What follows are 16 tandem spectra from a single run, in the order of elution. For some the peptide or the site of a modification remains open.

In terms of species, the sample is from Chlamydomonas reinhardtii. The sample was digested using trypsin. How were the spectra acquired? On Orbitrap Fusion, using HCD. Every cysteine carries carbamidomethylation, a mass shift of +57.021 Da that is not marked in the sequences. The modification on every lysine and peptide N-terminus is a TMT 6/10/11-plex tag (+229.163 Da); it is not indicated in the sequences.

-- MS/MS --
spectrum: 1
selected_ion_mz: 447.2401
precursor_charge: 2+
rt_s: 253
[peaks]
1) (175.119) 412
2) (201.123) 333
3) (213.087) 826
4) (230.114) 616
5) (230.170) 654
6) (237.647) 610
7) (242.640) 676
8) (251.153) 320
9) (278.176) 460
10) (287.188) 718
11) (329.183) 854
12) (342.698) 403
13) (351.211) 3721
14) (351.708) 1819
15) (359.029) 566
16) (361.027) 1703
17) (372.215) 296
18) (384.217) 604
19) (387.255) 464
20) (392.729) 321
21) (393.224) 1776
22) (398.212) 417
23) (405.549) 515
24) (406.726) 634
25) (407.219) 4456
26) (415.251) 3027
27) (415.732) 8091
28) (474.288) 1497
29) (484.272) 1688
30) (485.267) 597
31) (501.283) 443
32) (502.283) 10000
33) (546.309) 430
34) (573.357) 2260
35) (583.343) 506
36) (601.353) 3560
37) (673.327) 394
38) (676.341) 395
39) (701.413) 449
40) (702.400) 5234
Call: no peptide assigned
Neutral mass: 892.466 Da

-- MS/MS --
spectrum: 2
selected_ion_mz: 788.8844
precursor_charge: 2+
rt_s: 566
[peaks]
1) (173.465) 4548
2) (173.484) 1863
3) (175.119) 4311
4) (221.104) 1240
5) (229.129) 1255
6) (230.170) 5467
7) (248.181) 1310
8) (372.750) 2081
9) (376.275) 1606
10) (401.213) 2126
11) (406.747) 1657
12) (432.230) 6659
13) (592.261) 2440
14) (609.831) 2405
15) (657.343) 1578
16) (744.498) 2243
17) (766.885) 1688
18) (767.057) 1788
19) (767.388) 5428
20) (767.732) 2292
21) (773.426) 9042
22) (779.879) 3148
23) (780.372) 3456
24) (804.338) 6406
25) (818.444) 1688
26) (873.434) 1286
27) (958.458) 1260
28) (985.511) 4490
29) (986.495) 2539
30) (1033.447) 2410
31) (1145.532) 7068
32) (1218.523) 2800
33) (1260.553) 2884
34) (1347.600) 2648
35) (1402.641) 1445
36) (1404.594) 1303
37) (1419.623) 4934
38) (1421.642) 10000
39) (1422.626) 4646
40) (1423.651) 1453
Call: SDCPDTQNALAR (fairly high)
Mass error: +1.8 ppm
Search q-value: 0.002
Species: Chlamydomonas reinhardtii
Neutral mass: 1575.754 Da
Ion assignments: 175.119 (y1), 773.426 (y7), 985.511 (y9), 1145.532 (y10), 1260.553 (y11), 432.230 (b2), 592.261 (b3), 804.338 (b5), 1033.447 (b7), 1218.523 (b9), 1402.641 (b11), 229.129 (y2-NH3), 779.879 (precursor-H2O++), 780.372 (precursor-NH3++), 230.170 (whole tag)

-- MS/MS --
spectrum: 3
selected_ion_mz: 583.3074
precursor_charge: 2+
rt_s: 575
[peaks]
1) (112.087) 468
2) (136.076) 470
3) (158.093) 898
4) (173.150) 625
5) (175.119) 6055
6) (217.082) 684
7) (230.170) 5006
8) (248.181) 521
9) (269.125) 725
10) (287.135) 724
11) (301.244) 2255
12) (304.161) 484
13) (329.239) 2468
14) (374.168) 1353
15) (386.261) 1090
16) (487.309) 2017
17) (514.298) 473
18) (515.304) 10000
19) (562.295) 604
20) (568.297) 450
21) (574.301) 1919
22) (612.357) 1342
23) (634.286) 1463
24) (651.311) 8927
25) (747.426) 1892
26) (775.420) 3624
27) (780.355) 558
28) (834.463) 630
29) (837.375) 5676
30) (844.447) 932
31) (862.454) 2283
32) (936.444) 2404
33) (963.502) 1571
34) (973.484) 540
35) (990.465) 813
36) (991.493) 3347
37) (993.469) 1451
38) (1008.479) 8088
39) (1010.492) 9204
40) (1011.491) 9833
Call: VGEPYSER (high)
Mass error: +2.1 ppm
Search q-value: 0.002
Species: Chlamydomonas reinhardtii
Neutral mass: 1164.600 Da
Ion assignments: 175.119 (y1), 304.161 (y2), 651.311 (y5), 780.355 (y6), 837.375 (y7), 329.239 (b1), 386.261 (b2), 515.304 (b3), 612.357 (b4), 775.420 (b5), 862.454 (b6), 991.493 (b7), 158.093 (y1-NH3), 287.135 (y2-NH3), 374.168 (y3-NH3), 634.286 (y5-NH3), 844.447 (b6-H2O), 973.484 (b7-H2O), 301.244 (a1), 487.309 (a3), 747.426 (a5), 834.463 (a6), 963.502 (a7), 574.301 (precursor-H2O++), 217.082 (internal-SE), 112.087 (imm. R-NH3), 136.076 (imm. Y), 230.170 (whole tag)

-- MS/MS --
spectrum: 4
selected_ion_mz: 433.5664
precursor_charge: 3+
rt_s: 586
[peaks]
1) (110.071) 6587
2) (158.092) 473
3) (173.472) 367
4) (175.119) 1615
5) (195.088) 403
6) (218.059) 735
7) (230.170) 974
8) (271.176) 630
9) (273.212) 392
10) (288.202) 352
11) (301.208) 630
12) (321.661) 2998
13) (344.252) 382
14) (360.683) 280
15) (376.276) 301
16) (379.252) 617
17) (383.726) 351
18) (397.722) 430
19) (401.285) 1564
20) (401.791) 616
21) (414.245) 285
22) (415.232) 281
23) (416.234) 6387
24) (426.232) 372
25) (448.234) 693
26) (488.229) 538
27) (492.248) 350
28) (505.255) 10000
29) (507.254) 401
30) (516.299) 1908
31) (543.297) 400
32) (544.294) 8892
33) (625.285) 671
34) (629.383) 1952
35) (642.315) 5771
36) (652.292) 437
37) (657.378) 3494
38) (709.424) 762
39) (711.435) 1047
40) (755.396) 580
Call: ADQLHGCLR (high)
Mass error: +0.8 ppm
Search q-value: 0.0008
Neutral mass: 1297.677 Da
Ion assignments: 175.119 (y1), 288.202 (y2), 448.234 (y3), 505.255 (y4), 642.315 (y5), 321.661 (y5++), 755.396 (y6), 301.208 (b1), 416.234 (b2), 544.294 (b3), 657.378 (b4), 397.722 (b5++), 426.232 (b6++), 158.092 (y1-NH3), 271.176 (y2-NH3), 488.229 (y4-NH3), 625.285 (y5-NH3), 273.212 (a1), 516.299 (a3), 629.383 (a4), 195.088 (internal-HG), 218.059 (internal-GC), 110.071 (imm. H), 230.170 (whole tag)

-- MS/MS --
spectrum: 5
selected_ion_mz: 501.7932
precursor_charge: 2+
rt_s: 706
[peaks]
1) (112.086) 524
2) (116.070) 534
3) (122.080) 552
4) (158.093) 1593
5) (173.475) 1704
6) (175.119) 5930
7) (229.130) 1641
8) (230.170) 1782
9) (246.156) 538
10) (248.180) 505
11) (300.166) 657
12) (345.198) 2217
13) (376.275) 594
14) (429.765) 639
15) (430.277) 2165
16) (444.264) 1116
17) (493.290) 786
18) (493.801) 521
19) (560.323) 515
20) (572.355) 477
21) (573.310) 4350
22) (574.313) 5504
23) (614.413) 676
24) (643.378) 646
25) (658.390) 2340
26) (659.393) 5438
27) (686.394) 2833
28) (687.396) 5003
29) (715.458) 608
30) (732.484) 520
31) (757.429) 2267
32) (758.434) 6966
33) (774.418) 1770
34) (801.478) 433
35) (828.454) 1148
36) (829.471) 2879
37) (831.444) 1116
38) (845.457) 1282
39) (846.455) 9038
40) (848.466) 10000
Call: DVEIAAR (fairly high)
Mass error: +1.0 ppm
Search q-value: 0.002
Neutral mass: 1001.572 Da
Ion assignments: 175.119 (y1), 246.156 (y2), 430.277 (y4), 658.390 (y6), 345.198 (b1), 444.264 (b2), 573.310 (b3), 686.394 (b4), 757.429 (b5), 158.093 (y1-NH3), 229.130 (y2-NH3), 300.166 (y3-NH3), 112.086 (imm. R-NH3), 230.170 (whole tag)

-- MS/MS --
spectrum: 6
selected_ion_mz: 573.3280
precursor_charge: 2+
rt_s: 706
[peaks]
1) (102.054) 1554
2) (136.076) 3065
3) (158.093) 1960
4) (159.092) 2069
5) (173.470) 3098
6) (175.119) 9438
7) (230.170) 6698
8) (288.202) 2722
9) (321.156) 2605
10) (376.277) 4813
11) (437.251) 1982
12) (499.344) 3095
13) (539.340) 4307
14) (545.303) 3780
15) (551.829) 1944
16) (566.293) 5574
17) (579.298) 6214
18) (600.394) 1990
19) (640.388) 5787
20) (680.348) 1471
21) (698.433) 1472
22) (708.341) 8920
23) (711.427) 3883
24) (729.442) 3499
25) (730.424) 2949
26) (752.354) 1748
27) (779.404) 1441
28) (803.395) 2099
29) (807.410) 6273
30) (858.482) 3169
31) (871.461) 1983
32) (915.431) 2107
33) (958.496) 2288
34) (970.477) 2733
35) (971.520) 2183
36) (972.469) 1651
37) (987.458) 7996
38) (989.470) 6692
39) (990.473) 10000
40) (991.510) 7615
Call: LANAVASDR (low)
Neutral mass: 1144.641 Da
Ion assignments: 175.119 (y1), 803.395 (y8), 698.433 (b5), 971.520 (b8), 158.093 (y1-NH3), 230.170 (whole tag)

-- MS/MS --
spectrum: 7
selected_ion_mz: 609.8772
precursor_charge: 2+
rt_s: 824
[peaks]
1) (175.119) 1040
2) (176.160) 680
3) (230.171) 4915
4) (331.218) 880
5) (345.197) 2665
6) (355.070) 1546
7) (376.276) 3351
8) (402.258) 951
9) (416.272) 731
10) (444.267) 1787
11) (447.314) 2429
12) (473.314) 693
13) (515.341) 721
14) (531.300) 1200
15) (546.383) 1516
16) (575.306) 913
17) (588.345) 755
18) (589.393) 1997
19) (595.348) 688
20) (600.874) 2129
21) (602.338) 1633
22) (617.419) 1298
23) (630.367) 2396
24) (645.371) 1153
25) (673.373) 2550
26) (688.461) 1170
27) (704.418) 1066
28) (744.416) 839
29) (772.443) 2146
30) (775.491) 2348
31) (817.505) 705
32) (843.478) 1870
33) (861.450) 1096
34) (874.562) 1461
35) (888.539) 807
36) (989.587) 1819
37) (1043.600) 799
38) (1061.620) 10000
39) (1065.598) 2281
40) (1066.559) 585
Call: DVSAAVAK (high)
Mass error: +1.1 ppm
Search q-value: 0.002
Species: Chlamydomonas reinhardtii
Neutral mass: 1217.740 Da
Ion assignments: 376.276 (y1), 447.314 (y2), 546.383 (y3), 617.419 (y4), 688.461 (y5), 775.491 (y6), 874.562 (y7), 345.197 (b1), 444.267 (b2), 531.300 (b3), 602.338 (b4), 673.373 (b5), 772.443 (b6), 843.478 (b7), 416.272 (a2), 600.874 (precursor-H2O++), 230.171 (whole tag)

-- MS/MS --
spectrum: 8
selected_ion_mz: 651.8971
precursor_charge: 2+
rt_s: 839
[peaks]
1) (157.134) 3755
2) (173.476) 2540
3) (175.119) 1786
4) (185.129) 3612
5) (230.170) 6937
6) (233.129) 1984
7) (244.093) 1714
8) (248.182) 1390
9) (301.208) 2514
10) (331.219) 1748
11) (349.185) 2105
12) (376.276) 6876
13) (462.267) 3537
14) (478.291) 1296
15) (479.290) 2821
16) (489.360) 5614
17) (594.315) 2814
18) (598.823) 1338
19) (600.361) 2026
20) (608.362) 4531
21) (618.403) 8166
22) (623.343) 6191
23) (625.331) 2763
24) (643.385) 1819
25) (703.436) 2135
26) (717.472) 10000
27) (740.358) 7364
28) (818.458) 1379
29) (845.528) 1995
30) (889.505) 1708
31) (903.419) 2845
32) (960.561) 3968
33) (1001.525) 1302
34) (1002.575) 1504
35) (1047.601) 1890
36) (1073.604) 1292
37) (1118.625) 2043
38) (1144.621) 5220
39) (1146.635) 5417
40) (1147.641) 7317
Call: ALADAANAK (medium)
Neutral mass: 1301.780 Da
Ion assignments: 376.276 (y1), 703.436 (y5), 818.458 (y6), 889.505 (y7), 1002.575 (y8), 301.208 (b1), 600.361 (b4), 643.385 (precursor-NH3++), 230.170 (whole tag)

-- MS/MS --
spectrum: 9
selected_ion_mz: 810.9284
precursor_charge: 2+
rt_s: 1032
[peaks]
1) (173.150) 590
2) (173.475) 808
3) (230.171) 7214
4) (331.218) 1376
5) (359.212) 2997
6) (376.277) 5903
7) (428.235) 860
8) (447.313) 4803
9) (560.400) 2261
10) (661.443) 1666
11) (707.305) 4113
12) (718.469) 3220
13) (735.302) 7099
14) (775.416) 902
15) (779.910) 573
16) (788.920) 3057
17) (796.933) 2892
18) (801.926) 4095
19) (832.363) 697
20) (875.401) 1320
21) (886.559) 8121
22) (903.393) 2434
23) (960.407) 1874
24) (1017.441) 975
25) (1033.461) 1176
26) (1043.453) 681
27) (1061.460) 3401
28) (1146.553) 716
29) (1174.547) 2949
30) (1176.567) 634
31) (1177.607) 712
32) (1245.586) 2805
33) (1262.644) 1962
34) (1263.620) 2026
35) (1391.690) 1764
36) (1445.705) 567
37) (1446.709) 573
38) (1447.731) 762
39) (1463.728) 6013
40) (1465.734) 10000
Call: no peptide assigned
Neutral mass: 1619.842 Da

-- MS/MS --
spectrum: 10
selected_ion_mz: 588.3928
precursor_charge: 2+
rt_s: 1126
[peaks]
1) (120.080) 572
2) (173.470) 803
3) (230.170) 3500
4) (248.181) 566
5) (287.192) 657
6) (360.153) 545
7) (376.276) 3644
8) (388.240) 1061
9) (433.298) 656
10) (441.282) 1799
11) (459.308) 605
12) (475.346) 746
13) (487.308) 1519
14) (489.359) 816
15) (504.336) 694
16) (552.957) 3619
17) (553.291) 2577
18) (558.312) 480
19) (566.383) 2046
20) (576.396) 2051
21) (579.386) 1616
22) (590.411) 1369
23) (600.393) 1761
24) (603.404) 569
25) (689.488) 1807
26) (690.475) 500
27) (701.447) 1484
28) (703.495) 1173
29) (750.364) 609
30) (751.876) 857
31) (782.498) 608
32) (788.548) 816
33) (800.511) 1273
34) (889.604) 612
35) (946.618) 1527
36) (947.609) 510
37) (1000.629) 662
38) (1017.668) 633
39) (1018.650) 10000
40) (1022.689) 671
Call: GTVLTVK (fairly high)
Mass error: +1.7 ppm
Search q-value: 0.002
Neutral mass: 1174.771 Da
Ion assignments: 376.276 (y1), 475.346 (y2), 576.396 (y3), 689.488 (y4), 788.548 (y5), 889.604 (y6), 287.192 (b1), 388.240 (b2), 487.308 (b3), 600.393 (b4), 701.447 (b5), 800.511 (b6), 782.498 (b6-H2O), 459.308 (a3), 579.386 (precursor-H2O++), 230.170 (whole tag)

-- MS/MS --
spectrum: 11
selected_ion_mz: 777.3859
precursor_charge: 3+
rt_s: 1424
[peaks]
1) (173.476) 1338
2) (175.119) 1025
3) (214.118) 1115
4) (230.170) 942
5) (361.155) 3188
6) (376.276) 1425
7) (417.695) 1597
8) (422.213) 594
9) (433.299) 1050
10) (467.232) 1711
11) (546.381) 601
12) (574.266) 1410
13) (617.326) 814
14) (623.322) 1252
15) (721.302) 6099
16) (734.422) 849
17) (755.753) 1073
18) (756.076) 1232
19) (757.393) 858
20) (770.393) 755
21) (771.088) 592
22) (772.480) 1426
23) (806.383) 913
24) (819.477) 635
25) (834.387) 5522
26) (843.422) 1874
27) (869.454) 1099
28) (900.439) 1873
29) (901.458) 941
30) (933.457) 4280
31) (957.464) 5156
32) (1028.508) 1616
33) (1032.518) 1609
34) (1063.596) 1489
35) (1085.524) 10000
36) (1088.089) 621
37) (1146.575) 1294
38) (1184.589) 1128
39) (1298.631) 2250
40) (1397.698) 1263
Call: DDNM(+15.99)IVVNVGAGGPELEAER (high)
Mass error: -2.7 ppm
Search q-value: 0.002
Species: Chlamydomonas reinhardtii
Neutral mass: 2329.136 Da
Ion assignments: 175.119 (y1), 617.326 (y5), 843.422 (y7), 422.213 (y7++), 900.439 (y8), 957.464 (y9), 1028.508 (y10), 1085.524 (y11), 1184.589 (y12), 1298.631 (y13), 1397.698 (y14), 574.266 (b3), 721.302 (b4), 834.387 (b5), 933.457 (b6), 1032.518 (b7), 1146.575 (b8), 770.393 (b5-CH4SO), 869.454 (b6-CH4SO), 214.118 (internal-VN), 230.170 (whole tag)

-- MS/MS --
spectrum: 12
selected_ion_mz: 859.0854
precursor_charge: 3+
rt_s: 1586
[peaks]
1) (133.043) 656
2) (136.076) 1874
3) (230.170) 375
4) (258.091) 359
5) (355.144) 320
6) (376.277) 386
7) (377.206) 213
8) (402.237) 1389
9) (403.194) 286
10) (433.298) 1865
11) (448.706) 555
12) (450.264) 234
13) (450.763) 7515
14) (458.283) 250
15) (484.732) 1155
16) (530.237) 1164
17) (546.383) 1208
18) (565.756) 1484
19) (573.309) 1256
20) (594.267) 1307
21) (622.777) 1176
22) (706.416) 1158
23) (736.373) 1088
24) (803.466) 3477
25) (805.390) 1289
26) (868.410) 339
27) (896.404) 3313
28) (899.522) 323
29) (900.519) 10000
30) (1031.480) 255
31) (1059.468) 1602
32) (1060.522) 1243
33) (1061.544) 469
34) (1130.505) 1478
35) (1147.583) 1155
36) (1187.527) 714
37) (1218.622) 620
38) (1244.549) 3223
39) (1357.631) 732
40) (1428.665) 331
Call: EVDYCYAGGLASCPPCLGK (high)
Mass error: +0.8 ppm
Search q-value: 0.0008
Species: Chlamydomonas reinhardtii
Neutral mass: 2574.234 Da
Ion assignments: 376.277 (y1), 433.298 (y2), 546.383 (y3), 706.416 (y4), 803.466 (y5), 402.237 (y5++), 900.519 (y6), 450.763 (y6++), 1147.583 (y8), 1218.622 (y9), 458.283 (b2), 573.309 (b3), 736.373 (b4), 896.404 (b5), 1059.468 (b6), 1130.505 (b7), 1187.527 (b8), 1244.549 (b9), 1357.631 (b10), 1428.665 (b11), 868.410 (a5), 1031.480 (a6), 258.091 (internal-CP), 355.144 (internal-CPP), 133.043 (imm. C(cam)), 136.076 (imm. Y), 230.170 (whole tag)

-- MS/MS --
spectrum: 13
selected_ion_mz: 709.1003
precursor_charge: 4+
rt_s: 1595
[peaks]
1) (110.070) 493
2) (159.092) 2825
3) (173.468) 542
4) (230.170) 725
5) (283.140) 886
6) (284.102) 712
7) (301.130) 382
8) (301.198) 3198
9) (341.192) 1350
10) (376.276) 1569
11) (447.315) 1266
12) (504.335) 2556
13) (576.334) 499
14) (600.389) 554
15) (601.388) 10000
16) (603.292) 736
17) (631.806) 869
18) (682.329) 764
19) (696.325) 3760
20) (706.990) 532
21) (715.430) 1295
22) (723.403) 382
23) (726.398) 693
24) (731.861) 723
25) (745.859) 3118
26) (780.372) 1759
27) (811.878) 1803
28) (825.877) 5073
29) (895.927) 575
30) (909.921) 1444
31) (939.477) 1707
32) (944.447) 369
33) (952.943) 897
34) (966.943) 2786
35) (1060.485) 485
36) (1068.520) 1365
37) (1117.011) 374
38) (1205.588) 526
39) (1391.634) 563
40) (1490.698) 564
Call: AFQFTDEHGEVCPANWNPGAK (high)
Mass error: +0.9 ppm
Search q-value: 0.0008
Species: Chlamydomonas reinhardtii
Neutral mass: 2832.372 Da
Ion assignments: 376.276 (y1), 447.315 (y2), 504.335 (y3), 601.388 (y4), 301.198 (y4++), 715.430 (y5), 576.334 (b3), 723.403 (b4), 939.477 (b6), 1068.520 (b7), 1205.588 (b8), 603.292 (b8++), 631.806 (b9++), 1391.634 (b10), 696.325 (b10++), 745.859 (b11++), 825.877 (b12++), 909.921 (b14++), 966.943 (b15++), 1117.011 (b17++), 283.140 (internal-PAN), 301.130 (internal-NW), 110.070 (imm. H), 159.092 (imm. W), 230.170 (whole tag)

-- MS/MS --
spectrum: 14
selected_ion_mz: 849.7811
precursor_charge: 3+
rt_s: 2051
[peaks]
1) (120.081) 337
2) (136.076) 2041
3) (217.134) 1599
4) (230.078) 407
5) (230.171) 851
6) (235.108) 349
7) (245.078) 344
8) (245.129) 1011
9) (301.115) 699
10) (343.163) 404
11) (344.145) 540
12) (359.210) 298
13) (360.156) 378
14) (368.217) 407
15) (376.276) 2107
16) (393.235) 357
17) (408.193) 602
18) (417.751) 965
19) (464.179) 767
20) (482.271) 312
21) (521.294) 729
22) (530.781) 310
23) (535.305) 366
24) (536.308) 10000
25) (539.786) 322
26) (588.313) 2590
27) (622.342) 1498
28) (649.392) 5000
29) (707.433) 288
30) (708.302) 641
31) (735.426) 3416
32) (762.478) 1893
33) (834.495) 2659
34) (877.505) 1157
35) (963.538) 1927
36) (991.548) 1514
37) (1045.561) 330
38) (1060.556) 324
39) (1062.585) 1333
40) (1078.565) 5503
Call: YQTLVEDPFYANDLICK (high)
Mass error: +3.2 ppm
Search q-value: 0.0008
Species: Chlamydomonas reinhardtii
Neutral mass: 2546.321 Da
Ion assignments: 376.276 (y1), 536.308 (y2), 649.392 (y3), 762.478 (y4), 877.505 (y5), 991.548 (y6), 1062.585 (y7), 393.235 (b1), 521.294 (b2), 622.342 (b3), 735.426 (b4), 834.495 (b5), 963.538 (b6), 1078.565 (b7), 1045.561 (y7-NH3), 1060.556 (b7-H2O), 707.433 (a4), 217.134 (internal-PF-CO), 230.078 (internal-ND), 235.108 (internal-YA), 245.078 (internal-ED), 245.129 (internal-PF), 301.115 (internal-AND), 343.163 (internal-NDL), 344.145 (internal-VED), 360.156 (internal-DPF), 408.193 (internal-PFY), 464.179 (internal-YAND), 708.302 (internal-PFYAND), 120.081 (imm. F), 136.076 (imm. Y), 230.171 (whole tag)

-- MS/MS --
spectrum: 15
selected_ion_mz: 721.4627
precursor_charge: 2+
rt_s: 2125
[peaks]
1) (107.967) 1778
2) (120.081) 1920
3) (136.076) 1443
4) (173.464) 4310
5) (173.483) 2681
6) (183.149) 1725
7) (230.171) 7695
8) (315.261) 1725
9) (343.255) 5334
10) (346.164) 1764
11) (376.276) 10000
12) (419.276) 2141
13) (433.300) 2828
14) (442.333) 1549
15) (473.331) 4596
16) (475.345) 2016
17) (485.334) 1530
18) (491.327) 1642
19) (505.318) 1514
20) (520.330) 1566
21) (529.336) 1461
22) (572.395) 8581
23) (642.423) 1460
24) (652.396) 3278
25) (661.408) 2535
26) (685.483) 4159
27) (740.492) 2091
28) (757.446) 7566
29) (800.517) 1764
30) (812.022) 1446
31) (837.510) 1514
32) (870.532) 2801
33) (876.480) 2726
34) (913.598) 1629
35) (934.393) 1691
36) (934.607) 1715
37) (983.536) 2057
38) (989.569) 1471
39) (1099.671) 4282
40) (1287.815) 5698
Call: none found
Neutral mass: 1440.911 Da

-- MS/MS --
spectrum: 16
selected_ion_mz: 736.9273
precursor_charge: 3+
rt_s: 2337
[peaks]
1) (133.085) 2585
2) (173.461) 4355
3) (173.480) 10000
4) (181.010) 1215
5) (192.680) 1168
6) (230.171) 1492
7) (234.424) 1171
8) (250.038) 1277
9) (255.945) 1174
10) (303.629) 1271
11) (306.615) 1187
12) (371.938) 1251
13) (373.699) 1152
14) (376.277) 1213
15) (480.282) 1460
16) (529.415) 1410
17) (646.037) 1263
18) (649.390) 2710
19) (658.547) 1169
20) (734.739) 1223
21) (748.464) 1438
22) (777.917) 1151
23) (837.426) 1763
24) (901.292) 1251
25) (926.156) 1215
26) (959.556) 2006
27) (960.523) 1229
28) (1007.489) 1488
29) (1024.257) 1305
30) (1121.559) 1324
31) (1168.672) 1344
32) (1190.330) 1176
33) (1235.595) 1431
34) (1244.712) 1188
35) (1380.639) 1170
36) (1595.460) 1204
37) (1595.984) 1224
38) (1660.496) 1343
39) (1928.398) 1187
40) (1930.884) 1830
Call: none found
Neutral mass: 2207.760 Da